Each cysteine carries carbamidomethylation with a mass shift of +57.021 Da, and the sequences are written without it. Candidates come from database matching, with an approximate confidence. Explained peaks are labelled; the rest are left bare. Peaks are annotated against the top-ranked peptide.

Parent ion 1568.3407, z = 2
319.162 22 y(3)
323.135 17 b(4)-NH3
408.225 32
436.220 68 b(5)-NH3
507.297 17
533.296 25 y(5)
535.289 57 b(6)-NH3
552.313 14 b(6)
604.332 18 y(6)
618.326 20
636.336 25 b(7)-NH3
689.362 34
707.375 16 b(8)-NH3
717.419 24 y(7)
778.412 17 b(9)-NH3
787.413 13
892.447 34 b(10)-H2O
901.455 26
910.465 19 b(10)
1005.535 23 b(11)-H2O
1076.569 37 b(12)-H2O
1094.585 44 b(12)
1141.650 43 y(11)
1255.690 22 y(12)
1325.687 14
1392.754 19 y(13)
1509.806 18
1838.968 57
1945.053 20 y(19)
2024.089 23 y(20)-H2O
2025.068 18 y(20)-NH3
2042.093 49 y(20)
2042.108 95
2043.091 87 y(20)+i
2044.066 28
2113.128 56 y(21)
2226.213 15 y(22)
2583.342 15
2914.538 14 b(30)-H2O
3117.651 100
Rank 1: QGPGLVTAADIAPPAGVEVHNPDLVLATLN(+0.98)GK, 80%
Observed mass: 3134.667 Da

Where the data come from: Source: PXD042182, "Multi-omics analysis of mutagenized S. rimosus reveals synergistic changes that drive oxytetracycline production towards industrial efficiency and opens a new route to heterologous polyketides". Sample organism: Streptomyces rimosus subsp. rimosus. Glass-bead lysis in ammonium bicarbonate, trifluoroethanol, DTT/iodoacetamide, trypsin digestion, SepPak cleanup; nanoLC C18 67 min gradient on Q Exactive Plus, data-dependent top 10 HCD; MaxQuant label-free quantification. Experimental condition: material: cells. For digestion, trypsin was used. Fragment m/z values are singly charged equivalents where a charge could be assigned, and as recorded otherwise.